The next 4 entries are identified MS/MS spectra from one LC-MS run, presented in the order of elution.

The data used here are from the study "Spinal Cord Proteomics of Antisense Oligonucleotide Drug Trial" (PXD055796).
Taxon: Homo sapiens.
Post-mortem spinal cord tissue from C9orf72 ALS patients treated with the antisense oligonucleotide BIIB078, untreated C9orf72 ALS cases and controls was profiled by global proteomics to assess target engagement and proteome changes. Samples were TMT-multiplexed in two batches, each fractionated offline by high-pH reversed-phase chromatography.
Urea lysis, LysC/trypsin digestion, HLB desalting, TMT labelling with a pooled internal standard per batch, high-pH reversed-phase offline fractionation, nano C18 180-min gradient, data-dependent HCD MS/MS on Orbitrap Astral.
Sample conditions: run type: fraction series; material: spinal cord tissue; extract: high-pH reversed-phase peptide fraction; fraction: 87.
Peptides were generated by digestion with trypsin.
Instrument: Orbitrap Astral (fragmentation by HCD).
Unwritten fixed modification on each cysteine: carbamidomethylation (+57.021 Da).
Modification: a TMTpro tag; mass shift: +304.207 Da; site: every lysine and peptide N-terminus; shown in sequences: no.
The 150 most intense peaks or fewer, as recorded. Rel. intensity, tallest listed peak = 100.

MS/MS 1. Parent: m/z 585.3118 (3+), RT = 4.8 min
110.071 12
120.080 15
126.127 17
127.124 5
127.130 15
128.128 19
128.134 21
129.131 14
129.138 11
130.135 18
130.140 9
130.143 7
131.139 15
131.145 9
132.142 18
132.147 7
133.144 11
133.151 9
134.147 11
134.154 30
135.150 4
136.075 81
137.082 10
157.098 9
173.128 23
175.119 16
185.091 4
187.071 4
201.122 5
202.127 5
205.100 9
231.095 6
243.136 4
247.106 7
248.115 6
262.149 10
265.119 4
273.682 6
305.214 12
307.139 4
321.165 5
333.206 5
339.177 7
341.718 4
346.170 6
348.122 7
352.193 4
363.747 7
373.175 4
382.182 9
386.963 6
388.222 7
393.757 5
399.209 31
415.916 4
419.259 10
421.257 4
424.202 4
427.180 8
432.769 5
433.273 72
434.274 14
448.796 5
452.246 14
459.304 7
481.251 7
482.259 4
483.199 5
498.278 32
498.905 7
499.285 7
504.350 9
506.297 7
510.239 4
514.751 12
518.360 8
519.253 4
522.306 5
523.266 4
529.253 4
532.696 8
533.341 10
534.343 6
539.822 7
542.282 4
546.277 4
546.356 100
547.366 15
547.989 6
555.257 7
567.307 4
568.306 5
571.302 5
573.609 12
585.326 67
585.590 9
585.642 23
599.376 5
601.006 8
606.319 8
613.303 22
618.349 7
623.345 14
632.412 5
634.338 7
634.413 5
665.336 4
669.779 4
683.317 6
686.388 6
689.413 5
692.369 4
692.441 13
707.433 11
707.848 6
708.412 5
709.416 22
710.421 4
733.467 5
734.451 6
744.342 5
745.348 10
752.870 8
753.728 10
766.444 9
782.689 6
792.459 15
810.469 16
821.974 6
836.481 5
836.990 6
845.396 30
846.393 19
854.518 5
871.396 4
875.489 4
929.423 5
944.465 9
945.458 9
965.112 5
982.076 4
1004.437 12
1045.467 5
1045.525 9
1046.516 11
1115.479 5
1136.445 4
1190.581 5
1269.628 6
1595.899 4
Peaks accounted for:
* 546.356 = b2
* 136.075 = imm Y
* 433.273 = b1
* 498.278 = y4
* 399.209 = y3
* 134.154 = tag reporter
* 845.396 = y7
* 173.128 = internal TV-CO
* 613.303 = y5
* 709.416 = b3
* 128.134 = tag reporter
* 128.128 = tag reporter
* 846.393 = y7 M+1
* 130.135 = tag reporter
* 132.142 = tag reporter
* 126.127 = tag reporter
* 175.119 = y1
* 810.469 = b4
* 127.130 = tag reporter
* 792.459 = b4-H2O
* 131.139 = tag reporter
* 434.274 = b1 M+1
* 129.131 = tag reporter
* 514.751 = y9-NH3++
* 305.214 = cleaved tag
* 110.071 = imm H
* 129.138 = tag reporter
* 133.144 = tag reporter
* 134.147 = tag reporter
* 262.149 = y2
* 130.140 = tag reporter
* 133.151 = tag reporter
* 944.465 = y8
* 382.182 = y3-NH3
* 1045.525 = y9
* 131.145 = tag reporter
* 518.360 = a2
* 499.285 = y4 M+1
* 348.122 = internal TMD
* 132.147 = tag reporter
* 130.143 = tag reporter
* 481.251 = y4-NH3
* 247.106 = internal YT-H2O
* 127.124 = tag reporter
* 201.122 = internal TV
* 744.342 = y6
* 483.199 = internal MDVH
* 265.119 = internal YT
* 135.150 = tag reporter
* 523.266 = y9++
* 710.421 = b3 M+1
Rank 1: QLYTVTMDVHSR, 99%
Mass error: -1.0 ppm
Bond coverage: 11 of 11

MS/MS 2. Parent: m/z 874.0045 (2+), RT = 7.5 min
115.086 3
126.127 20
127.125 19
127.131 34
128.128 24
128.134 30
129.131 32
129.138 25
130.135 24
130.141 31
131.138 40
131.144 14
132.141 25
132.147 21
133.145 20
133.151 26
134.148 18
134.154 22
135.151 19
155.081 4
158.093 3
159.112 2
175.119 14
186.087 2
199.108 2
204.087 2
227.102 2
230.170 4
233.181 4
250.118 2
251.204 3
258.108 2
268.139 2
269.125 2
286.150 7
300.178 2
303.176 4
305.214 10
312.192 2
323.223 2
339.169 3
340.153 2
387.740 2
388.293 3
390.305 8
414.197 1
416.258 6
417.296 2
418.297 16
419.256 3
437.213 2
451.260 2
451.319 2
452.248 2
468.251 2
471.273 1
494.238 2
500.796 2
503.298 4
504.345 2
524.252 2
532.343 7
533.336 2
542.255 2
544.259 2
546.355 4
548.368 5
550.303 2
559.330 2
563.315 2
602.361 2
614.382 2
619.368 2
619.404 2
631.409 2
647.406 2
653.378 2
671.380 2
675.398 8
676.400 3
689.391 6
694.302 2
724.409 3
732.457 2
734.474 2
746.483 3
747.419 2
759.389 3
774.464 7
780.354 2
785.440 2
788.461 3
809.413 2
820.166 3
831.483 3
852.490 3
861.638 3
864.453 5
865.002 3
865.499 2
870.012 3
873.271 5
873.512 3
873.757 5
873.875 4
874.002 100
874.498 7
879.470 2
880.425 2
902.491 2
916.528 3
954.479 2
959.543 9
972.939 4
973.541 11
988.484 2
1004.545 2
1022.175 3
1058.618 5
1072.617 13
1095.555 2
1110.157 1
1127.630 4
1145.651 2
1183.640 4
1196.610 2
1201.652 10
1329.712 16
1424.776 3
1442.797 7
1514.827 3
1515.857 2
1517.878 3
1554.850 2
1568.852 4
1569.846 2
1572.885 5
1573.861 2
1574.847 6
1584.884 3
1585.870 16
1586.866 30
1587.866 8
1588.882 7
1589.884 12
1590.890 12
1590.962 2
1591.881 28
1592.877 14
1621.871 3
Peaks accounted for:
* 874.002 = parent++
* 131.138 = tag reporter
* 127.131 = tag reporter
* 129.131 = tag reporter
* 130.141 = tag reporter
* 128.134 = tag reporter
* 133.151 = tag reporter
* 129.138 = tag reporter
* 132.141 = tag reporter
* 128.128 = tag reporter
* 130.135 = tag reporter
* 134.154 = tag reporter
* 132.147 = tag reporter
* 126.127 = tag reporter
* 133.145 = tag reporter
* 127.125 = tag reporter
* 135.151 = tag reporter
* 134.148 = tag reporter
* 418.297 = b1
* 1329.712 = y12
* 131.144 = tag reporter
* 175.119 = y1
* 1072.617 = y10
* 973.541 = y9
* 1201.652 = y11
* 305.214 = cleaved tag
* 959.543 = b6
* 390.305 = a1
* 675.398 = b3
* 874.498 = parent++ M+1
* 774.464 = b4
* 286.150 = y2-NH3
* 689.391 = y6
* 416.258 = y3
* 1058.618 = b7
* 1572.885 = b12
* 1127.630 = b8-H2O
* 546.355 = b2
* 503.298 = y4
* 303.176 = y2
* 1183.640 = y11-H2O
* 158.093 = y1-NH3
* 788.461 = y7
* 865.002 = parent-H2O++
* 676.400 = b3 M+1
* 916.528 = y8
* 831.483 = b5
* 865.499 = parent-H2O++ M+1
* 647.406 = a3
* 671.380 = y6-H2O
* 602.361 = y5
* 1145.651 = b8
* 258.108 = internal QE
* 186.087 = internal GQ
* 414.197 = internal QEVG
Rank 1: LQEVGQVSVSLQR, 99%
Mass error: -0.9 ppm
Bond coverage: 12 of 12

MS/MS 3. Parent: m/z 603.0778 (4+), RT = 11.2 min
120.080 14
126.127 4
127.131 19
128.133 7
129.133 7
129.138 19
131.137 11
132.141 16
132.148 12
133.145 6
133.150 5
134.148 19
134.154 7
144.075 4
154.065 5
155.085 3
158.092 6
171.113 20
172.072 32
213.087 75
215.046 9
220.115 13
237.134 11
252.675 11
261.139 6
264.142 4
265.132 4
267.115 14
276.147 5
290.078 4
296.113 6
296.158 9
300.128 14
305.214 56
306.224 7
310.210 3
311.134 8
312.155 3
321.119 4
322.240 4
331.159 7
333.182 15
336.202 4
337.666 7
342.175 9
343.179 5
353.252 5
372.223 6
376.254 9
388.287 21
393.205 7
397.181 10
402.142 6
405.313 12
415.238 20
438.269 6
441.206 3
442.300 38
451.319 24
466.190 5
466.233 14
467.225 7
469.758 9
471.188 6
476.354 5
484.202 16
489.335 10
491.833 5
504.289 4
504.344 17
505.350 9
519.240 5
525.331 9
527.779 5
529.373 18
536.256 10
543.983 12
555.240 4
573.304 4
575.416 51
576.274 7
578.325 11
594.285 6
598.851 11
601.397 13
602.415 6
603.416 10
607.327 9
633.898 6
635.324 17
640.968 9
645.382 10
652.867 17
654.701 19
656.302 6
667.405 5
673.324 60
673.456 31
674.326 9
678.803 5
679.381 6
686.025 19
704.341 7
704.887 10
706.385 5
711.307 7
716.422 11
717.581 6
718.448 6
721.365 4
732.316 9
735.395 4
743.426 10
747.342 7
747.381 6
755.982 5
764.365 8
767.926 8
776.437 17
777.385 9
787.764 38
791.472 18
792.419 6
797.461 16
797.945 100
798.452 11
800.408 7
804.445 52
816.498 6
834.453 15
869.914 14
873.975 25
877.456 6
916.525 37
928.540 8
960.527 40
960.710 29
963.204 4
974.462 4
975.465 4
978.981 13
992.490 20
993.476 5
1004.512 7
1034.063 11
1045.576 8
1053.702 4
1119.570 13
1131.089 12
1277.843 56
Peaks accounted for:
* 673.324 = y6
* 305.214 = cleaved tag
* 673.456 = b4
* 127.131 = tag reporter
* 134.148 = tag reporter
* 129.138 = tag reporter
* 132.141 = tag reporter
* 132.148 = tag reporter
* 131.137 = tag reporter
* 489.335 = b2
* 674.326 = y6 M+1
* 376.254 = b1
* 576.274 = y5
* 128.133 = tag reporter
* 134.154 = tag reporter
* 129.133 = tag reporter
* 133.145 = tag reporter
* 656.302 = y6-NH3
* 158.092 = y1-NH3
* 133.150 = tag reporter
* 678.803 = y13++
* 126.127 = tag reporter
* 1053.702 = b8
Rank 1: ALLAPLVAPEAGEAEPGSQER, 90%
Mass error: -2.1 ppm
Bond coverage: 6 of 20

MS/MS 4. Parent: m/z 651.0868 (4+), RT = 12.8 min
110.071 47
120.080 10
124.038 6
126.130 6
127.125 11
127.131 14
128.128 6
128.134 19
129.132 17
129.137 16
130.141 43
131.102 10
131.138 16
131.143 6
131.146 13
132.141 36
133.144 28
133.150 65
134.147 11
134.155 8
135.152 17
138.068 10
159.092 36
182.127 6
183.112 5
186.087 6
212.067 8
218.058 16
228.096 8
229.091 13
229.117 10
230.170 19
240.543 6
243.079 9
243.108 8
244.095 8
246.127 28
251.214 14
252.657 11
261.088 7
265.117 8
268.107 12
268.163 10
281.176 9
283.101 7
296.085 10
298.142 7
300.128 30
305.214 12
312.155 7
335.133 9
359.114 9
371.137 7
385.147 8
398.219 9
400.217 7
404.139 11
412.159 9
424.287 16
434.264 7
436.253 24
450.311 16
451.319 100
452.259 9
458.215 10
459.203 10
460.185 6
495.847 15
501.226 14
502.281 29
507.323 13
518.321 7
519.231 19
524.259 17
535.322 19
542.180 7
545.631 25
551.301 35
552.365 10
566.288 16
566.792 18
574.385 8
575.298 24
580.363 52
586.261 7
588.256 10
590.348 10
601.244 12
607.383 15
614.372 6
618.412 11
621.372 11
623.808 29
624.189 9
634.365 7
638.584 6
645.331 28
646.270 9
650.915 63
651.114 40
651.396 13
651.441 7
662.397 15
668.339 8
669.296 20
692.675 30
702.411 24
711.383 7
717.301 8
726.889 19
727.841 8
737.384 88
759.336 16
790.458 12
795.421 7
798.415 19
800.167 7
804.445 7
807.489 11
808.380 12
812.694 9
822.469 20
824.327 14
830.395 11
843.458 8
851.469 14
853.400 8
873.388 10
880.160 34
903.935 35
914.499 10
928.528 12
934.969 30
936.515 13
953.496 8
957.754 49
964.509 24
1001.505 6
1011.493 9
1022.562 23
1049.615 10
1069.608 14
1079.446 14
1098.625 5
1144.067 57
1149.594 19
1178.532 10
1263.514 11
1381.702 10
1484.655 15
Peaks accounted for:
* 451.319 = y1
* 737.384 = b4
* 133.150 = tag reporter
* 580.363 = y2
* 130.141 = tag reporter
* 159.092 = imm W
* 132.141 = tag reporter
* 300.128 = internal NNA
* 133.144 = tag reporter
* 964.509 = b6
* 436.253 = b1
* 535.322 = b2
* 1149.594 = b8
* 128.134 = tag reporter
* 135.152 = tag reporter
* 129.132 = tag reporter
* 129.137 = tag reporter
* 131.138 = tag reporter
* 662.397 = y3-NH3
* 127.131 = tag reporter
* 507.323 = a2
* 131.146 = tag reporter
* 936.515 = a6
* 305.214 = cleaved tag
* 790.458 = y4-NH3
* 127.125 = tag reporter
* 404.139 = internal WGC
* 807.489 = y4
* 134.147 = tag reporter
* 1049.615 = y6
* 134.155 = tag reporter
* 460.185 = internal GCLE
* 128.128 = tag reporter
* 131.143 = tag reporter
* 126.130 = tag reporter
Rank 1: MVSDINNAWGCLEQVEK, 99%
Mass error: -1.6 ppm
Bond coverage: 9 of 16